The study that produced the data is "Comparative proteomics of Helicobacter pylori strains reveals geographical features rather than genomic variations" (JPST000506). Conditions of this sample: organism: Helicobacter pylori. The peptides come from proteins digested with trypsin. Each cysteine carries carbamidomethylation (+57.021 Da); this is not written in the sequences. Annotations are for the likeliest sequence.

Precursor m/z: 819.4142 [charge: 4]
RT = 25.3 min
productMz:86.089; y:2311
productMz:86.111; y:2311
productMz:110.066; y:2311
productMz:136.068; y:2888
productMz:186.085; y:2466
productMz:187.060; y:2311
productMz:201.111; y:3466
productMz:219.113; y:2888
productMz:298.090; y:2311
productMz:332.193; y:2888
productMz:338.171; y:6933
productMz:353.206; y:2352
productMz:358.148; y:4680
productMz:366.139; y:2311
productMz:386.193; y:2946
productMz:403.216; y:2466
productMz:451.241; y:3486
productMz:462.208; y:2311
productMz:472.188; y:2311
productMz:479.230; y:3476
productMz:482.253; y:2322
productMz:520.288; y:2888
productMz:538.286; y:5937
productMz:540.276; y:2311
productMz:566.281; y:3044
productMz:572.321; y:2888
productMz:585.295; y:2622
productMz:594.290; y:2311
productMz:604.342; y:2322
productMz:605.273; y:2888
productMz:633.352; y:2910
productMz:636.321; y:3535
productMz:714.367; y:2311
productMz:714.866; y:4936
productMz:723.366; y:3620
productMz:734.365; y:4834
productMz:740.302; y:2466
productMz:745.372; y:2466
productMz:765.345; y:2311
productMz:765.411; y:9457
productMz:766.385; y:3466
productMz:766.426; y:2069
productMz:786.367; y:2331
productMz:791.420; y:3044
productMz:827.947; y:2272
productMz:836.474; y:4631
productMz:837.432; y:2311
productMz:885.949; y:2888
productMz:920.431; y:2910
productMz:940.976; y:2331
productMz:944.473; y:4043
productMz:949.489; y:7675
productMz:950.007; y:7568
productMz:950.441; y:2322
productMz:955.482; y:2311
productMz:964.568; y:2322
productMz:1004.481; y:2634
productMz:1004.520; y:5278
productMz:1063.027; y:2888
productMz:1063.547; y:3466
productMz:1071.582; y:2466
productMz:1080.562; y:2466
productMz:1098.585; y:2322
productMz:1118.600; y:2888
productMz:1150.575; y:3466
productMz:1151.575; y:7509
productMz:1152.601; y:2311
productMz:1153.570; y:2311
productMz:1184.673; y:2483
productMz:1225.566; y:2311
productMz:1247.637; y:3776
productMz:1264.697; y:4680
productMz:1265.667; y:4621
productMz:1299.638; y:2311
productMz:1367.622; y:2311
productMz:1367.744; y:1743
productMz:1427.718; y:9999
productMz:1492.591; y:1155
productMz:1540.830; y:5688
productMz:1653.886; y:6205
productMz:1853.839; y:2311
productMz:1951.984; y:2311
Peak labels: 186.085: int. NA, 332.193: y3, 338.171: b3, 386.193: y4-NH3, 403.216: y4, 520.288: b5-H2O, 538.286: b5, 540.276: b10^2, 566.281: y5, 633.352: y16^3, 714.367: y12^2, 734.365: y7, 745.372: b14-NH3^2, 765.411: b7, 766.426: b7 13C, 836.474: b8, 837.432: y22^3, 940.976: y16-NH3^2, 949.489: y16^2, 950.007: y16^2 13C, 1004.520: y9, 1063.027: y18^2, 1063.547: y18^2 13C, 1098.585: y19^2, 1150.575: b11, 1151.575: y10, 1247.637: b12-NH3, 1264.697: y11, 1427.718: y12, 1540.830: y13, 1653.886: y14
Match: LSHLSLNAQDANLEDLLYLFNRPAYANAK 0.99
Error: -15.4 ppm | Bond coverage: 17 of 28 | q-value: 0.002 | Protein: Outer membrane protein (BIZ48_05735, A0A1Q9J8M4) | Species: Helicobacter pylori | Observed mass: 3273.628 Da | Order not shown by the fragments: L1-H3, L4-S5, L6-N7, Q9-D10, N12-L13, E14-D15, N21-R22, P23-A24, N27-K29